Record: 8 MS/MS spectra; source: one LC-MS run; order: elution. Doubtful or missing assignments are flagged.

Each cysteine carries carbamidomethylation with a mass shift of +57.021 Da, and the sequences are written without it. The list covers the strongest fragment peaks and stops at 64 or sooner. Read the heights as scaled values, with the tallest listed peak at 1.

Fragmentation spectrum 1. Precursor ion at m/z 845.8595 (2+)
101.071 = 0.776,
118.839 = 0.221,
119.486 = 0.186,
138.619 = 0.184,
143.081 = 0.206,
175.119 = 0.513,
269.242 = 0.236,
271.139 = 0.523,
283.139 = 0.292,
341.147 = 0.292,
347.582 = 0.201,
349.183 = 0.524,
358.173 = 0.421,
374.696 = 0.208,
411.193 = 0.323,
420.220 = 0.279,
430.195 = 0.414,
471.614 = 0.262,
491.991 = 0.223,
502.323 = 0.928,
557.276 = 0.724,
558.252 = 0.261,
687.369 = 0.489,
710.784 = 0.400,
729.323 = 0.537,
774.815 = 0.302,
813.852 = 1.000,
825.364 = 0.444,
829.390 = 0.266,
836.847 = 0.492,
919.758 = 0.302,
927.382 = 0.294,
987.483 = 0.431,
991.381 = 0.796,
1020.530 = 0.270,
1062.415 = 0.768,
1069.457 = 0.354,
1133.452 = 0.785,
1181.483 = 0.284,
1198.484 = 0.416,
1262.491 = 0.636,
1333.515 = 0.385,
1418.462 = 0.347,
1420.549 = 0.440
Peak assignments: 175.119 -> y1 +R | 349.183 -> y3 +SS | 420.220 -> y4 +A | 557.276 -> y5 +H | 729.323 -> y7 +GD | 991.381 -> y9 +M[Oxidation]N[Deamidated] | 1062.415 -> y10 +A | 1133.452 -> y11 +A | 1262.491 -> y12 +E | 1333.515 -> y13 +A | 1420.549 -> y14 +S | 710.784 -> y14^2+ | 774.815 -> y15^2+ +Q | 143.081 -> b2 +AA | 271.139 -> b3 +Q | 358.173 -> b4 +S | 558.252 -> b6 +AE | 927.382 -> y9-CH4SO | 1069.457 -> y11-CH4SO | 341.147 -> b4-NH3 | 411.193 -> b5-H2O | 813.852 -> p-CH4SO^2+ | 836.847 -> p-H2O^2+ | 101.071 -> imm(Q)
Possible peptides:
1. AAQSAEAAM[Oxidation]N[Deamidated]GDHASSR, 99%
Residues whose order the peaks leave open: M9-N10, G11-D12

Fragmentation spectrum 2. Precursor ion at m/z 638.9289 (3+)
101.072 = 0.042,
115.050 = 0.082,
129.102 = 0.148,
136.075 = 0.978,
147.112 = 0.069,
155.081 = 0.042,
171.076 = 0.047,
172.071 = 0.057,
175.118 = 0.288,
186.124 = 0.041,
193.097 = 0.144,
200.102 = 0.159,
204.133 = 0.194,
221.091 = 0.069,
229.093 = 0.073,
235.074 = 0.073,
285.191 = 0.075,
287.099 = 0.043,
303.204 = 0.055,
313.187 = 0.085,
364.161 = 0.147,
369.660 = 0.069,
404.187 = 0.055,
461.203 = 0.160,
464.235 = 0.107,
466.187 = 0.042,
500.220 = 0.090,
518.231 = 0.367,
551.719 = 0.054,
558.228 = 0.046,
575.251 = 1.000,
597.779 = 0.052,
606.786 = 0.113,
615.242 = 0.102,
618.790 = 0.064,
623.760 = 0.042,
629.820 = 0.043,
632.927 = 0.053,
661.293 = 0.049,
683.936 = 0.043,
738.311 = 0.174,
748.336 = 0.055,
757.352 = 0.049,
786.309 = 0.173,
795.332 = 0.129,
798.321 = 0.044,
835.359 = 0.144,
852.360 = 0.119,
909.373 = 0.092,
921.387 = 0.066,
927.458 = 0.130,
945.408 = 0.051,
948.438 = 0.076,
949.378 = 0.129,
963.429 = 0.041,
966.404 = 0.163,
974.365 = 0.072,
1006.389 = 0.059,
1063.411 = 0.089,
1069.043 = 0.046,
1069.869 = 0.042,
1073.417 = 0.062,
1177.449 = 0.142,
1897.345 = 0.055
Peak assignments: 175.118 -> y1 +R | 404.187 -> y4 +GGD | 461.203 -> y5 +G | 518.231 -> y6 +G | 575.251 -> y7 +G | 738.311 -> y8 +Y | 369.660 -> y8^2+ | 795.332 -> y9 +G | 852.360 -> y10 +G | 909.373 -> y11 +G | 966.404 -> y12 +G | 500.220 -> b5 | 615.242 -> b6 +N[Deamidated] | 786.309 -> b9 +GGG | 949.378 -> b10 +Y | 1006.389 -> b11 +G | 1063.411 -> b12 +G | 1177.449 -> b14 +GG | 558.228 -> y7-NH3 | 466.187 -> b10-H2O^2+ | 551.719 -> b13-H2O^2+ | 632.927 -> p-H2O^3+ | 115.050 -> int(GG) | 172.071 -> int(GN) | 193.097 -> int(GY-CO) | 221.091 -> int(GY) | 229.093 -> int(GGN) | 287.099 -> int(N[Deamidated]GGG) | 136.075 -> imm(Y)
Possible peptides:
1. DGGNRN[Deamidated]GGGYGGGGYGGGGGDR, 95%
Residues whose order the peaks leave open: D1-R5, G19-D21

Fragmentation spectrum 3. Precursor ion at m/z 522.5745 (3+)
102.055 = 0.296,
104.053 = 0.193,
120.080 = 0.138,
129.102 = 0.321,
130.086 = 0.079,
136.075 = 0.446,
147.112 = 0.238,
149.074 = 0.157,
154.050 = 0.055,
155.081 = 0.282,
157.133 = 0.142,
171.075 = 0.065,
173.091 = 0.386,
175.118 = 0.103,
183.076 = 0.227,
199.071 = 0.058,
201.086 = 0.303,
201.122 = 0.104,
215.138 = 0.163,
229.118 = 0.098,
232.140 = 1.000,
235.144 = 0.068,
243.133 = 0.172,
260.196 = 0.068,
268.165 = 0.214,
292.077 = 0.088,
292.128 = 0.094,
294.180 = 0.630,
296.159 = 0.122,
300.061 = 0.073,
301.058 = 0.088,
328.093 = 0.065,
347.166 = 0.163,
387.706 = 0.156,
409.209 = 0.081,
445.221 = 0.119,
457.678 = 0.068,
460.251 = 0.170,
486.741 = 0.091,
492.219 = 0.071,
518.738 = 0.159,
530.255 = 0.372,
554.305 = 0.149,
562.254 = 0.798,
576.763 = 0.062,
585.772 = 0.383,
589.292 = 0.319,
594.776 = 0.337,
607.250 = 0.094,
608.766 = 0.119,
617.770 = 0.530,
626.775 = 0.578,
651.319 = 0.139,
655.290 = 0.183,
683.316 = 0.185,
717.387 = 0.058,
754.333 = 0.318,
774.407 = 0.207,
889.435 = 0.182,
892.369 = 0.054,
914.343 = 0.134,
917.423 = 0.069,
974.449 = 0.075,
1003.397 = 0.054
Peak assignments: 175.118 -> y1 +R | 232.140 -> y2 +G | 347.166 -> y3 +D | 460.251 -> y4 +L | 589.292 -> y5 +E | 717.387 -> y6 +K | 774.407 -> y7 +G | 387.706 -> y7^2+ | 889.435 -> y8 +N[Deamidated] | 445.221 -> y8^2+ | 518.738 -> y9^2+ +M[Oxidation] | 562.254 -> y10^2+ +S | 626.775 -> y11^2+ +E | 683.316 -> y12^2+ +I | 201.086 -> b2 +EA | 486.741 -> y9-CH4SO^2+ | 530.255 -> y10-CH4SO^2+ | 594.776 -> y11-CH4SO^2+ | 617.770 -> y11-H2O^2+ | 651.319 -> y12-CH4SO^2+ | 183.076 -> b2-H2O | 296.159 -> b3-H2O | 102.055 -> a1 | 173.091 -> a2 | 201.122 -> int(LD-CO) | 215.138 -> int(IE-CO) | 229.118 -> int(LD) | 243.133 -> int(IE) | 104.053 -> imm(M)
Possible peptides:
1. EAIESM[Oxidation]N[Deamidated]GKELDGR, 99%
Residues whose order the peaks leave open: E1-A2

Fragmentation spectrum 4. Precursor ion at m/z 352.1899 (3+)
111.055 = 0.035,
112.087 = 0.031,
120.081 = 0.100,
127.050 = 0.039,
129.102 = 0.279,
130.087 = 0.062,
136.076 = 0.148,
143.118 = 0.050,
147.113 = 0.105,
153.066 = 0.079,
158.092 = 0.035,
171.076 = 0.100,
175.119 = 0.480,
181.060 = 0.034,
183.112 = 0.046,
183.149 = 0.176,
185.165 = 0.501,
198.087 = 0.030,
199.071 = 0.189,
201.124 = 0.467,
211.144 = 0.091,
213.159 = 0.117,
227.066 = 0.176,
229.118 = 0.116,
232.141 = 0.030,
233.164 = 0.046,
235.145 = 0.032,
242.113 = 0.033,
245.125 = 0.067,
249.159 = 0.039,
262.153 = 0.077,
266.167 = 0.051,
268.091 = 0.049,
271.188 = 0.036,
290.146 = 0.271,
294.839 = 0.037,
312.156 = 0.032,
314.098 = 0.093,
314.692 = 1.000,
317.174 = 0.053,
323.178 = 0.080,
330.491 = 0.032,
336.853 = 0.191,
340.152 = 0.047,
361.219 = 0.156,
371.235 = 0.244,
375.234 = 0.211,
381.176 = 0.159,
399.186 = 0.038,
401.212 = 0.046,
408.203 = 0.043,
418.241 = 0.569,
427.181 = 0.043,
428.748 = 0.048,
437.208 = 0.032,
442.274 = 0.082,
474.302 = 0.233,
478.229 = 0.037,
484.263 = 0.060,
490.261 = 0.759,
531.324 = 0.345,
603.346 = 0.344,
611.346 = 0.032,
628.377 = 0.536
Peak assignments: 175.119 -> y1 +R | 290.146 -> y2 +D | 418.241 -> y3 +K | 531.324 -> y4 +L | 266.167 -> y4^2+ | 628.377 -> y5 +P | 314.692 -> y5^2+ | 371.235 -> y6^2+ +L | 428.748 -> y7^2+ +D | 199.071 -> b2 +DT[Dehydrated] | 314.098 -> b3 +D | 427.181 -> b4 +L | 158.092 -> y1-NH3 | 401.212 -> y3-NH3 | 611.346 -> y5-NH3 | 181.060 -> b2-H2O | 171.076 -> a2 | 399.186 -> a4 | 183.149 -> int(LP-CO) | 201.124 -> int(DL-CO) | 211.144 -> int(LP) | 229.118 -> int(DL) | 312.156 -> int(T[Dehydrated]DL) | 112.087 -> imm(R-NH3)
Possible peptides:
1. DT[Dehydrated]DLPLKDR, 50%
2. D[Dehydrated]TDLPLKDR, 40%
The peaks do not settle the modification site.
From protein: Uncharacterized protein (AXG93_2294s1090, A0A176WFB3) | Location: 106-114

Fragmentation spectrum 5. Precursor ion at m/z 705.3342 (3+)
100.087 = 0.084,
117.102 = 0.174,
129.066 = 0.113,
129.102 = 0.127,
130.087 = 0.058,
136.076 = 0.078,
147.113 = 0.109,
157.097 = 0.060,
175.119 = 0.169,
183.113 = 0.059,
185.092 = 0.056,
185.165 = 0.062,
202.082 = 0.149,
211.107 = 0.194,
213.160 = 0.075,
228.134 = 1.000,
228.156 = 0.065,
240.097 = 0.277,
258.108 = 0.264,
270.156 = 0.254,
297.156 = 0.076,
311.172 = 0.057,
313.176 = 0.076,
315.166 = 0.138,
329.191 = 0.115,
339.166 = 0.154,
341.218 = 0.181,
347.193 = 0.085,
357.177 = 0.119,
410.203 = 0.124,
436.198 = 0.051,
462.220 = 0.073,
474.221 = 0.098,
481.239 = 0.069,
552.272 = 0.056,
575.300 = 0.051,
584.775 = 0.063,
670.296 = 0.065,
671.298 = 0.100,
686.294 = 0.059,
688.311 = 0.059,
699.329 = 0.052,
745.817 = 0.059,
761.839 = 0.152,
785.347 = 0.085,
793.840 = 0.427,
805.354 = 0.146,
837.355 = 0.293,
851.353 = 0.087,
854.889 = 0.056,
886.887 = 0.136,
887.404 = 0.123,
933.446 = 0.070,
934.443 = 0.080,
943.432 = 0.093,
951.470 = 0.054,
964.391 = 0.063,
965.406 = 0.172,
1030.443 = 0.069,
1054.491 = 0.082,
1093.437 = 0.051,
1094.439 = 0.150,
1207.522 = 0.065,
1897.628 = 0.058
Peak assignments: 147.113 -> y1 +K | 347.193 -> y3 +AE | 462.220 -> y4 +D | 575.300 -> y5 +L | 793.840 -> y14^2+ | 837.355 -> y15^2+ +S | 886.887 -> y16^2+ +V | 943.432 -> y17^2+ +I | 228.134 -> b2 +VQ | 341.218 -> b3 +I | 129.102 -> y1-H2O | 130.087 -> y1-NH3 | 761.839 -> y14-CH4SO^2+ | 805.354 -> y15-CH4SO^2+ | 854.889 -> y16-CH4SO^2+ | 211.107 -> b2-NH3 | 699.329 -> p-NH3^3+
Possible peptides:
1. VQIVSPSGDQDQHM[Oxidation]LDAEK as its M+1 isotope, 85%
Residues whose order the peaks leave open: V1-Q2, P6-M14, A17-E18

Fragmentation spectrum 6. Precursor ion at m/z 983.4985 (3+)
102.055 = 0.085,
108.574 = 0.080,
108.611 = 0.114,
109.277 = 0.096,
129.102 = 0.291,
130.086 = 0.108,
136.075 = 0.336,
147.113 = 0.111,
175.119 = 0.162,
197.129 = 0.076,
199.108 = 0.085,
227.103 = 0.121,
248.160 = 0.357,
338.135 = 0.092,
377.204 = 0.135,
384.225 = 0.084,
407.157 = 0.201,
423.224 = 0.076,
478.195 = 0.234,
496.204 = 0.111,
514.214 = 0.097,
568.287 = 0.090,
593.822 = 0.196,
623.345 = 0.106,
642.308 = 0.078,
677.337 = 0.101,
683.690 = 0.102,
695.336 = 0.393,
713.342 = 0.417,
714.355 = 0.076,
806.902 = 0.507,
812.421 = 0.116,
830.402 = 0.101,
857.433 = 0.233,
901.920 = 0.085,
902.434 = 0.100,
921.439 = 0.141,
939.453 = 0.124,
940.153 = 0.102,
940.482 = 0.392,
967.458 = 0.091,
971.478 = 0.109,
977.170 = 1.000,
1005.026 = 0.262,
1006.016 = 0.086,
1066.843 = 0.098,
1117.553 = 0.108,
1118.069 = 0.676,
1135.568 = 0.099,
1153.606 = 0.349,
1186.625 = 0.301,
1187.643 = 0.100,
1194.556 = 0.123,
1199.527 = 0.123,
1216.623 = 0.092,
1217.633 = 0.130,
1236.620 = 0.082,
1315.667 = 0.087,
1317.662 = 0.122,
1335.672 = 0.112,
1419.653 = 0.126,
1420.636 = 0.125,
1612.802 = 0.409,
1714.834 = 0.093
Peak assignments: 147.113 -> y1 +K | 248.160 -> y2 +T | 377.204 -> y3 +E | 1186.625 -> y11 | 593.822 -> y11^2+ | 1315.667 -> y12 +E | 1612.802 -> y15 +PAE | 806.902 -> y15^2+ | 857.433 -> y16^2+ +T | 1005.026 -> y19^2+ +PVV | 1118.069 -> y21^2+ +PE | 1153.606 -> y22^2+ +A | 1217.633 -> y23^2+ +K | 940.153 -> y27^3+ | 227.103 -> b2 +EP | 514.214 -> b5 +ESA | 642.308 -> b6 +K | 713.342 -> b7 +A | 939.453 -> b9 +PE | 1135.568 -> b11 +PV | 568.287 -> b11^2+ | 1335.672 -> b13 +VT | 1236.620 -> b24^2+ | 129.102 -> y1-H2O | 130.086 -> y1-NH3 | 714.355 -> y13-NH3^2+ | 338.135 -> b3-H2O | 496.204 -> b5-H2O | 695.336 -> b7-H2O | 921.439 -> b9-H2O | 1117.553 -> b11-H2O | 1216.623 -> b12-H2O | 1317.662 -> b13-H2O | 102.055 -> a1 | 199.108 -> a2 | 977.170 -> p-H2O^3+ | 197.129 -> int(PV) | 423.224 -> int(PEPV) | 940.482 -> y27^3+ isotope
Possible peptides:
1. EPESAKAPEPVVTPAEEPKDEVAAVETK as its M+1 isotope, 99%
From protein: CRAL-TRIO domain-containing protein (AXG93_725s1210, A0A176WGG7) | Location: 151-178 | Residues whose order the peaks leave open: E3-A5, P8-E9, P10-V11, P14-E16, P18-A24

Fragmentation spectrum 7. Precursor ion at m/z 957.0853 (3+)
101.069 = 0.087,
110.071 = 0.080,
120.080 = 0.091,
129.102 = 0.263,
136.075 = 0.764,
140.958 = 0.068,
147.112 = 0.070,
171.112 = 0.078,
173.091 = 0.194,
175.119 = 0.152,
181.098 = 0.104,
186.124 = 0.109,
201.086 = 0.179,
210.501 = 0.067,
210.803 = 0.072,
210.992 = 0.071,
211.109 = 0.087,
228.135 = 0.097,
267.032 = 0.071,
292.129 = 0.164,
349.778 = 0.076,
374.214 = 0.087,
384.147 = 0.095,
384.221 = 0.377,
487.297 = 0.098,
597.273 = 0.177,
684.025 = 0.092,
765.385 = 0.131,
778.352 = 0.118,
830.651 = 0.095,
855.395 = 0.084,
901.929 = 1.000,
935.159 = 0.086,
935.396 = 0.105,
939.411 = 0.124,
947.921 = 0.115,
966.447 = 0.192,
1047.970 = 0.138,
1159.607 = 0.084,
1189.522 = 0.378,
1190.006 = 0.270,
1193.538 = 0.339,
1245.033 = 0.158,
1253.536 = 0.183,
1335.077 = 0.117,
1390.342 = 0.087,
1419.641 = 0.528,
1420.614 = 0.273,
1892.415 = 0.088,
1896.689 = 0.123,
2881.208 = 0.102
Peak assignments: 175.119 -> y1 +R | 374.214 -> y3 +AQ | 487.297 -> y4 +L | 765.385 -> y6 +YD | 1193.538 -> y10 | 597.273 -> y10^2+ | 1419.641 -> y12 +PE | 901.929 -> y16^2+ | 966.447 -> y17^2+ +E | 1047.970 -> y18^2+ +Y | 1189.522 -> y21^2+ +D[Dehydrated]GE | 1253.536 -> y22^2+ +Q | 1335.077 -> y23^2+ +Y | 201.086 -> b2 +EA | 1245.033 -> y22-NH3^2+ | 173.091 -> a2 | 186.124 -> int(GK) | 292.129 -> int(YQ) | 384.221 -> int(PTGK) | 101.069 -> imm(Q) | 136.075 -> imm(Y)
Possible peptides:
1. EAYQD[Dehydrated]GEYEPTGKPEPESDYDLAQR, 70%
2. EAYQDGE[Dehydrated]YEPTGKPEPESDYDLAQR, 15%
The peaks do not settle the modification site.

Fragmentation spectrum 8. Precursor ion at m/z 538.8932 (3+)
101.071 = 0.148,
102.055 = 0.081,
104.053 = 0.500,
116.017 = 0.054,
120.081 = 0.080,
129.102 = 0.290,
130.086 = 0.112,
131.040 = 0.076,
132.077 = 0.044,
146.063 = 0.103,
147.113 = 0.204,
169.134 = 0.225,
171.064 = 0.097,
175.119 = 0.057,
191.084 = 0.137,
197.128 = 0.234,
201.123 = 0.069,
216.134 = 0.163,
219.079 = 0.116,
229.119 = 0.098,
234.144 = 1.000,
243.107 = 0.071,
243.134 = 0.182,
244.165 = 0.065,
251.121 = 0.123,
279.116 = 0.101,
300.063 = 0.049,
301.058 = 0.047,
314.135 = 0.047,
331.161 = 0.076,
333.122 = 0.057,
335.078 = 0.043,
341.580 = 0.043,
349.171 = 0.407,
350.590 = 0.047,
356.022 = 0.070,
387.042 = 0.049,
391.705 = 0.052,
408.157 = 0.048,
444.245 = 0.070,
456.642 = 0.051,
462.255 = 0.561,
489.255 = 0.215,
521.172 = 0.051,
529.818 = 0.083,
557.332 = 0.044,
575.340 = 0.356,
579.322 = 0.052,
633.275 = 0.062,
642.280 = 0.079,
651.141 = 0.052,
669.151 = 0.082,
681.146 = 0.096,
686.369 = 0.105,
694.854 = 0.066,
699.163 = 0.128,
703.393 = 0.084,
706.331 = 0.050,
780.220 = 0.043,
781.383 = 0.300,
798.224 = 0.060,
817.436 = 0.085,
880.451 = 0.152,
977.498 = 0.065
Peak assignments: 147.113 -> y1 +K | 234.144 -> y2 +S | 349.171 -> y3 +D | 462.255 -> y4 +L | 575.340 -> y5 +L | 703.393 -> y6 +Q | 817.436 -> y7 +N | 219.079 -> b2 +MS | 333.122 -> b3 +N | 699.163 -> b6 +PSE[Cation:Fe] | 798.224 -> b7 +V | 129.102 -> y1-H2O | 130.086 -> y1-NH3 | 216.134 -> y2-H2O | 331.161 -> y3-H2O | 444.245 -> y4-H2O | 557.332 -> y5-H2O | 686.369 -> y6-NH3 | 681.146 -> b6-H2O | 780.220 -> b7-H2O | 191.084 -> a2 | 201.123 -> int(LD-CO) | 229.119 -> int(LD) | 243.107 -> int(NQ) | 101.071 -> imm(Q) | 104.053 -> imm(M)
Possible peptides:
1. MSNPSEVNQLLDSK plus an iron(III) ion in place of three protons (+52.911 Da), site not determined, 90%
From protein: Glycine cleavage system H protein (AXG93_1356s1060, A0A176WRY6) | Location: 141-154

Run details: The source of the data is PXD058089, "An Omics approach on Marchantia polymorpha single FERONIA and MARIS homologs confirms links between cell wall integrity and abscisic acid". Taxon: Marchantia polymorpha. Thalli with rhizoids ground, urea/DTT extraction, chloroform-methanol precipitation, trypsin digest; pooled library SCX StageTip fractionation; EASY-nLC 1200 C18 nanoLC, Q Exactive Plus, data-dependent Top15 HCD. Sample details: run type: fraction series; material: thallus with rhizoids; pooled conditions: Tak-1, Tak-2, Mpfer-1, Mpmri-1; extract: strong cation exchange fractionation; fraction: SCX fraction 5. Proteolysis was carried out with trypsin. Instrument: Q Exactive Plus, HCD.